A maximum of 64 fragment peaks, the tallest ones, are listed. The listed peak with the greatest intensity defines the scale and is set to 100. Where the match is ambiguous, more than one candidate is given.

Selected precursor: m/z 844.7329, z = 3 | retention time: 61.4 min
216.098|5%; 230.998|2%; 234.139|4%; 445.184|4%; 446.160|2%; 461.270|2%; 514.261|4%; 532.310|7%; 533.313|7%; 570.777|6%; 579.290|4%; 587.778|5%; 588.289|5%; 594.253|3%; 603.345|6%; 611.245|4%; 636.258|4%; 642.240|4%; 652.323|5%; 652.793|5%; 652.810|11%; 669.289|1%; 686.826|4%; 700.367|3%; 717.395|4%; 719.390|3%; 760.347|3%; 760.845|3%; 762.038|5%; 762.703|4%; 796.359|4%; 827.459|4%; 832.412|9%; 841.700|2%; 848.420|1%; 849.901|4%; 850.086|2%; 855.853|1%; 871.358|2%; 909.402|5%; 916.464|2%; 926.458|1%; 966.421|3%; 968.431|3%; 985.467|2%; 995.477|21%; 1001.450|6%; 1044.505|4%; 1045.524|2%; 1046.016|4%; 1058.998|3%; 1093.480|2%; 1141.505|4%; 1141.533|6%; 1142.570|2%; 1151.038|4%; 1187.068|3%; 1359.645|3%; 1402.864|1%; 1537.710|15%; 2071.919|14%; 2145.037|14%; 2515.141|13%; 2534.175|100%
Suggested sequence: YSHGFRSPIEESFYDNAANLSK (prob. 99%)
PTMs: none; Formula: C113H162N30O37; Theoretical neutral mass: 2531.1717 Da; Share of listed intensity explained: 35%; Cleavages seen: 13 of 21; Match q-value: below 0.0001; Precursor neutral mass: 2531.177 Da; Residues whose order the peaks leave open: Y1-S2, F5-I9, E11-S12, L20-K22
Peak annotations: 995.48 y9, 1537.71 b13, 2071.92 b18, 2145.04 y19, 832.41 y8, 532.31 y5, 1141.53 y20²⁺, 603.35 y6, 587.78 b10²⁺, 686.83 b12-H2O²⁺, 1044.51 y18²⁺, 1141.51 b20-NH3²⁺, 445.18 b4, 514.26 b9-H2O²⁺, 717.40 y7, 760.85 b13-NH3²⁺, 700.37 y7-NH3, 760.35 b13-H2O²⁺, 1093.48 b19²⁺, 1142.57 y10, 1045.52 b9, 461.27 y4

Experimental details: Source organism: Flavobacterium johnsoniae. Experimental condition: medium: CYE medium. Digest: trypsin. Tandem mass spectra were obtained on timsTOF Pro.